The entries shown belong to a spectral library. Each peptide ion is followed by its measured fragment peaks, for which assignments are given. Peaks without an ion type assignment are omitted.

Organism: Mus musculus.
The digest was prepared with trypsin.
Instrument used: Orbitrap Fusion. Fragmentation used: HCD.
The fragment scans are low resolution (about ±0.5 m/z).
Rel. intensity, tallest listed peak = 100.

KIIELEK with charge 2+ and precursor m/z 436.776
    129.16,100 y1-H2O+
    147.11,41 y1+
    225.15,12 b2-NH3+
    258.14,13 y2-H2O+
    260.14,21 y4++
    276.17,16 y2+
    355.29,4 b3+
    372.15,5 y3-NH3+
    389.26,21 y3+
    467.29,6 b4-NH3+
    500.23,7 y4-H2O+
    518.28,15 y4+
    569.38,6 a5+
    597.37,5 b5+
    631.32,60 y5+
    632.29,14 y5+ 13C
    709.40,2 b6-NH3+
    726.37,9 b6+
    744.34,48 y6+
    745.37,11 y6+ 13C
Confidence in the match: 0.85
Competing matches: KLLELEK (confidence 0.10)